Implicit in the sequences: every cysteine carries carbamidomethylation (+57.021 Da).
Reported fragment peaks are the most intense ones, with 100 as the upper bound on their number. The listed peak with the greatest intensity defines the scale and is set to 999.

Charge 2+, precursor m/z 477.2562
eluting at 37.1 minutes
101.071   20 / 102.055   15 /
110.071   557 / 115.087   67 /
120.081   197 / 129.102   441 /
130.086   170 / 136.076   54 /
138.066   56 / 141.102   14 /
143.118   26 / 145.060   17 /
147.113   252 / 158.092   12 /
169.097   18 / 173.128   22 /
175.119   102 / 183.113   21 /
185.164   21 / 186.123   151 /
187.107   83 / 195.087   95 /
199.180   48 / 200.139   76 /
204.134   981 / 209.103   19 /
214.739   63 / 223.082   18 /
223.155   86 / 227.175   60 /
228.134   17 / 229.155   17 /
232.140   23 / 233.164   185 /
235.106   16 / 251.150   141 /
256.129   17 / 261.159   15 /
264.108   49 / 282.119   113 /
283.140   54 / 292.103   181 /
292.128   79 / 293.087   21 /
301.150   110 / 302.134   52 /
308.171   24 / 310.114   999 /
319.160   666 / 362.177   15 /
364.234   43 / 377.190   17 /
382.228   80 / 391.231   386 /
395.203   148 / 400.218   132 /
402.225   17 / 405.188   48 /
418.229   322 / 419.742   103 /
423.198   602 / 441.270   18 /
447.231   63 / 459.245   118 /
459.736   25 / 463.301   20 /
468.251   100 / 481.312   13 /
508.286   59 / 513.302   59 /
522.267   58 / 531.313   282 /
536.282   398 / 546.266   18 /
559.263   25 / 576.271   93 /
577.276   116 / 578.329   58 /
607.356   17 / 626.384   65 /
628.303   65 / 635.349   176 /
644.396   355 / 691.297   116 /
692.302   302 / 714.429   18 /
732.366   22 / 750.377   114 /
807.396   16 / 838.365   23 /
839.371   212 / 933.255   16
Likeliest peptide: DGHLIVN(deam)GK
Assignment confidence: 99%
Elemental formula: C41H68N12O14
Monoisotopic mass: 952.4978 Da
Explained intensity: 75%
Backbone bonds with an ion: 8 of 8
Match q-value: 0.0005
Neutral mass: 952.498 Da
Explained peaks: 310.114 b3 | 204.134 y2 | 319.160 y3 | 423.198 b4 | 110.071 Imm-H | 129.102 y1-H2O | 536.282 b5 | 391.231 y7++ | 644.396 y6 | 418.229 y4 | 531.313 y5 | 147.113 y1 | 292.103 b3-H2O | 635.349 b6 | 130.086 y1-NH3 | 186.123 y2-H2O | 395.203 a4 | 251.150 HL internal | 400.218 y4-H2O | 750.377 b7 | 282.119 a3 | 301.150 y3-H2O | 419.742 y8++ | 468.251 prec-H2O++ | 195.087 GH internal | 223.155 HL-CO internal | 187.107 y2-NH3 | 227.175 LI internal | 508.286 a5 | 302.134 y3-NH3 | 405.188 b4-H2O | 199.180 LI-CO internal | 364.234 HLI internal | 308.171 GHL internal | 732.366 b7-H2O | 463.301 HLIV internal | 441.270 LIVN(deam) internal | 145.060 a2 | 607.356 a6 | 807.396 b8

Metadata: Protease used: trypsin. Spectra were acquired on Q Exactive HF.